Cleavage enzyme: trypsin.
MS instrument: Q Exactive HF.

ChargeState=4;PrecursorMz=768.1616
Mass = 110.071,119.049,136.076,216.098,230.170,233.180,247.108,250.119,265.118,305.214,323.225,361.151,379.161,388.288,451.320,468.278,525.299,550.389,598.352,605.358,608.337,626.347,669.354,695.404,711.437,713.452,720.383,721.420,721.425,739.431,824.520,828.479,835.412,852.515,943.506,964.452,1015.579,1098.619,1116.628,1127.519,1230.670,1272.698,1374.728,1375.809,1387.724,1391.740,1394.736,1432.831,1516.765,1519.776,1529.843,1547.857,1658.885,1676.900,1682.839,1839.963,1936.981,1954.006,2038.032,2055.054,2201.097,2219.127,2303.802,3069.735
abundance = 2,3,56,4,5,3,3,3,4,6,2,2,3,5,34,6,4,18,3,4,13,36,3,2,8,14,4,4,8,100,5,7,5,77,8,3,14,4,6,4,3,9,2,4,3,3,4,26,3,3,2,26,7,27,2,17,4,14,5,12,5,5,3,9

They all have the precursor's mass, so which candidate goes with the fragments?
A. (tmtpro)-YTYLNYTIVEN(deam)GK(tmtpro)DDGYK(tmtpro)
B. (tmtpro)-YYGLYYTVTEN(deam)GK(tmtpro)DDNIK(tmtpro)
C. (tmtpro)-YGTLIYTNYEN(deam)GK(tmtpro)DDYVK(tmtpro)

Candidate C.

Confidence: very high
Explained peaks: 136.076 (imm(Y)) | 216.098 (int(TN)) | 247.108 (int(YT-H2O)) | 265.118 (int(YT)) | 305.214 (intact tag) | 361.151 (int(YTN-H2O)) | 379.161 (int(YTN)) | 451.320 (y1) | 468.278 (b1) | 525.299 (b2) | 550.389 (y2) | 598.352 (a3) | 605.358 (int(N(deam)GK(tmtpro))) | 608.337 (b3-H2O) | 626.347 (b3) | 711.437 (a4) | 713.452 (y3) | 720.383 (int(N(deam)GK(tmtpro)D)) | 721.420 (b4-H2O) | 739.431 (b4) | 824.520 (a5) | 828.479 (y4) | 852.515 (b5) | 943.506 (y5) | 1015.579 (b6) | 1098.619 (b7-H2O) | 1116.628 (b7) | 1230.670 (b8) | 1375.809 (y6) | 1432.831 (y7) | 1529.843 (y8-H2O) | 1547.857 (y8) | 1658.885 (y9-H2O) | 1676.900 (y9) | 1839.963 (y10) | 1936.981 (y11-NH3) | 1954.006 (y11) | 2038.032 (y12-NH3) | 2055.054 (y12) | 2201.097 (y13-NH3)